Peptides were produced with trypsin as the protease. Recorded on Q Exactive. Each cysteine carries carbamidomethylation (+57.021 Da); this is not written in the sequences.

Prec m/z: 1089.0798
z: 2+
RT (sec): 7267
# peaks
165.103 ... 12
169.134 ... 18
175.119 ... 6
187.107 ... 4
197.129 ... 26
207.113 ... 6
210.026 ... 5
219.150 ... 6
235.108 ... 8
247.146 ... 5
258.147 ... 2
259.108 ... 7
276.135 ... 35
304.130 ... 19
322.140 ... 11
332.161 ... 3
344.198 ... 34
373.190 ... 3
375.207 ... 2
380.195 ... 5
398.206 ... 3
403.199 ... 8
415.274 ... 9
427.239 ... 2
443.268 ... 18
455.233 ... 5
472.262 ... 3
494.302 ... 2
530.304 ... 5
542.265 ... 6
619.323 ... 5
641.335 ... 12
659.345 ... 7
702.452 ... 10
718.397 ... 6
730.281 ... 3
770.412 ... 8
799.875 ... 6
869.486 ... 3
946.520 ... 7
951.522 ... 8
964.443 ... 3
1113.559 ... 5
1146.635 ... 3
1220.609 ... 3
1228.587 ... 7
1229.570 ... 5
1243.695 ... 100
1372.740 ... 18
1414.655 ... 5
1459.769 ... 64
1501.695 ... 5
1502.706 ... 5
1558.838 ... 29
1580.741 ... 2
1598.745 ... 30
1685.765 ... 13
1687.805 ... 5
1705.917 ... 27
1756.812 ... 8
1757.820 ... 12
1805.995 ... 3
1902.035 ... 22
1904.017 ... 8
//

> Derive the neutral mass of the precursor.
It comes to 2176.145 Da, via (m/z − 1.00728) × 2.

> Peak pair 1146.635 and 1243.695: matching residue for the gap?
gap=97.060; residue=proline (P); residue mass=97.053

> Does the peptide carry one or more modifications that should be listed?
No modifications to list.

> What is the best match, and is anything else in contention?
FQPVFVSEPTVEDTISILR - almost certain, 99%

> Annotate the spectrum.
y1+ (175.119), y6+ (702.452), y8+ (946.520), y10+ (1146.635), y11+ (1243.695), y12+ (1372.740), y13+ (1459.769), y14+ (1558.838), y15+ (1705.917), y17+ (1902.035), y17++ (951.522), b2+ (276.135), b3+ (373.190), b4+ (472.262), b5+ (619.323), b6+ (718.397), b2-NH3+ (259.108), b4-NH3+ (455.233), int PV-CO (169.134), int VS (187.107), int PV (197.129), int VF-CO (219.150), int VF (247.146), int PVF (344.198), int PVFV (443.268), int PVFVSE (659.345)
Another precursor seems to contribute: AYSVASPSWDDEVEFFSIK (2+), giving b2+ (235.108), b3+ (322.140), y4+ (494.302), y6+ (770.412), y7+ (869.486), y11+ (1414.655), y12+ (1501.695), y13+ (1598.745), y15+ (1756.812)